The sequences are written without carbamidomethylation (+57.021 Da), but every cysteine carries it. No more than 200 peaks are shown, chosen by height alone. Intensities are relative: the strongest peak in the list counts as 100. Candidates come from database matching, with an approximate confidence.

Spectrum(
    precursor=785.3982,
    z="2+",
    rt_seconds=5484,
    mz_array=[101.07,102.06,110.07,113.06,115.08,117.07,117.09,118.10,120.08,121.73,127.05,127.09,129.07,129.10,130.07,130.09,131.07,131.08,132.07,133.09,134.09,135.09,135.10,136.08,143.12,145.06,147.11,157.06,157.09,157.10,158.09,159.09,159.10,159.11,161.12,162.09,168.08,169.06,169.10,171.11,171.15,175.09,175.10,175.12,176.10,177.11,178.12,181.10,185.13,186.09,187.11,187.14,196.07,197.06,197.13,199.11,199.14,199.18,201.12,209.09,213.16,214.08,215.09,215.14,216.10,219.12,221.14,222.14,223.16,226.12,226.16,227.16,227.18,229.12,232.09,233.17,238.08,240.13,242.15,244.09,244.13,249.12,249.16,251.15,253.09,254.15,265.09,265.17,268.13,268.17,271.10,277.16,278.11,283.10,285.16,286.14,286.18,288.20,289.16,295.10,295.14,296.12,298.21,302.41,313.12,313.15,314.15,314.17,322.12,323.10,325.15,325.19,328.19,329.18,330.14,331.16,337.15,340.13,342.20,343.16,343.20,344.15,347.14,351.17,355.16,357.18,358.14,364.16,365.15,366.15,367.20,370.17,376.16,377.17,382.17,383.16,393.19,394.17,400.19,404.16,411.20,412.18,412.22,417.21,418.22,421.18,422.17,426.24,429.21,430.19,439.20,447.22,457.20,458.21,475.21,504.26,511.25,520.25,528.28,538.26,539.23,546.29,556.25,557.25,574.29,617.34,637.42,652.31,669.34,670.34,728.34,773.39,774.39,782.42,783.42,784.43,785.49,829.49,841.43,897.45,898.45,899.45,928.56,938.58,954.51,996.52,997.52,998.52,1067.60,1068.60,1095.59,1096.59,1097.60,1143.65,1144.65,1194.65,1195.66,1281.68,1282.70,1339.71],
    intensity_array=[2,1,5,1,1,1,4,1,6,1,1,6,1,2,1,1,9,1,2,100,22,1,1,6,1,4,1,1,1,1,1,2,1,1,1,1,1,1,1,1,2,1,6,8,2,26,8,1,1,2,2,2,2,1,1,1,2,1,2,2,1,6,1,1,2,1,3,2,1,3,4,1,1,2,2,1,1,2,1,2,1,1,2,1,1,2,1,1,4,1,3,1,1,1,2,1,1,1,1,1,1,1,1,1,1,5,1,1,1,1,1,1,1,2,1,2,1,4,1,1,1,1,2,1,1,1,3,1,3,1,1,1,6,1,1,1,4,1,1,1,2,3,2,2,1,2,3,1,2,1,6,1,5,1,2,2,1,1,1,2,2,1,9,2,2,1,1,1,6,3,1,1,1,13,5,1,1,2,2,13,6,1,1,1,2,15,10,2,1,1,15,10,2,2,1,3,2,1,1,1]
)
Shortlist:
  GSSGSVVVDLLYW(diox)R, high, 90%
Mods: dioxidation on W13
Molecular formula: C70H108N18O23
Calculated monoisotopic mass: 1568.7835 Da
Mass error: -1.0 ppm
Bond coverage: 12 of 13
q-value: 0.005
Observed mass: 1568.782 Da
Order taken from the database: G1-S2
Matched peaks: 175.12: y1 +R | 393.19: y2 +W(diox) | 556.25: y3 +Y | 669.34: y4 +L | 782.42: y5 +L | 897.45: y6 +D | 996.52: y7 +V | 1095.59: y8 +V | 1194.65: y9 +V | 1281.68: y10 +S | 145.06: b2 +GS | 232.09: b3 +S | 475.21: b6 +GSV | 574.29: b7 +V | 158.09: y1-17 | 376.16: y2-17 | 539.23: y3-17 | 652.31: y4-17 | 127.05: b2-18 | 214.08: b3-18 | 271.10: b4-18 | 358.14: b5-18 | 457.20: b6-18 | 117.07: a2 | 447.22: a6 | 546.29: a7 | 226.12: GSV-18 internal | 244.13: GSV internal | 268.17: SVV-18 internal | 286.18: SVV internal | 298.21: VVV internal | 314.17: VVD internal | 328.19: VDL internal | 331.16: SGSV internal | 342.20: DLL internal | 343.20: GSVV internal | 136.08: Imm-Y | 159.09: Imm-W | 215.09: b3-18 isotope | 377.17: y2-17 isotope | 458.21: b6-18 isotope | 557.25: y3 isotope | 670.34: y4 isotope | 783.42: y5 isotope | 784.43: y5 2nd isotope | 898.45: y6 isotope | 899.45: y6 2nd isotope | 997.52: y7 isotope | 998.52: y7 2nd isotope | 1096.59: y8 isotope | 1097.60: y8 2nd isotope | 1195.66: y9 isotope | 1282.70: y10 isotope

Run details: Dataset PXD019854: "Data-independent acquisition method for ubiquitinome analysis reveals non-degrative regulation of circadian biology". The sample was prepared from Homo sapiens. Recorded for this sample: strain: U2OS; material: cells; treatment: MG132 (proteasome inhibitor); dose: 10 µM; time: 4 h; medium: DMEM with 10% fetal bovine serum; extract: diGly (K-ε-GG) antibody enrichment; fraction: pool P2. Enzyme: trypsin. Spectra were recorded on Q Exactive using HCD fragmentation.